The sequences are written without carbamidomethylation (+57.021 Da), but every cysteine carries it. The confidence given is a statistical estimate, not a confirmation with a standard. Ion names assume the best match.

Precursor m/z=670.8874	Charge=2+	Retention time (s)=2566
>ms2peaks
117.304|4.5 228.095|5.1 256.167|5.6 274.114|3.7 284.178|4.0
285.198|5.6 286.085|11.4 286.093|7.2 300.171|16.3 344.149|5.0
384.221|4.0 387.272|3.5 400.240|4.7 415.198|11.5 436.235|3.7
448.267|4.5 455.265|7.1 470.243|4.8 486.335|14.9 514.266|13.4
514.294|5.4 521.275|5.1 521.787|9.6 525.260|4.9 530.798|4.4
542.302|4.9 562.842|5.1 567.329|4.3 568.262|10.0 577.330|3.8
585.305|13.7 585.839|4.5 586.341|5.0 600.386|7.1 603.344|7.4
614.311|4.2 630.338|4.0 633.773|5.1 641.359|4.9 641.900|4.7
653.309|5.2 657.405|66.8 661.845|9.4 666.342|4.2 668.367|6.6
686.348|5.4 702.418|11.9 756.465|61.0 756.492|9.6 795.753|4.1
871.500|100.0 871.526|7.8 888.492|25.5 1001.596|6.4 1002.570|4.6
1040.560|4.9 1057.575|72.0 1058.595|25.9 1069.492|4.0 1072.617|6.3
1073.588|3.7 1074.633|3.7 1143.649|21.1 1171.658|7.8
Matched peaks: 387.272 [y3]; 486.335 [y4]; 600.386 [y5]; 657.405 [y6]; 756.465 [y7]; 871.500 [y8]; 1057.575 [y9]; 585.839 [y10 2+]; 585.305 [b5]; 1040.560 [y9-NH3]; 577.330 [y10-NH3 2+]; 300.171 [internal LW]; 415.198 [internal LWD]; 514.266 [internal VLWD]; 586.341 [y10 2+ 13C]
ID: AVLWDVGNVIVR
ID confidence: almost certain, 99%
Modifications: none
Chemical formula: C62H101N17O16
Measured neutral mass: 1339.760 Da
Residues the ladder does not order: A1-V2, I10-R12

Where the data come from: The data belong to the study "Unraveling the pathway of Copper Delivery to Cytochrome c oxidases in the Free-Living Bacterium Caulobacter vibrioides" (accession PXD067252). The analysed material came from Caulobacter vibrioides NA1000. The sample: strain: NA1000; material: whole cells. Proteins were proteolysed with trypsin. Spectra from timsTOF Pro.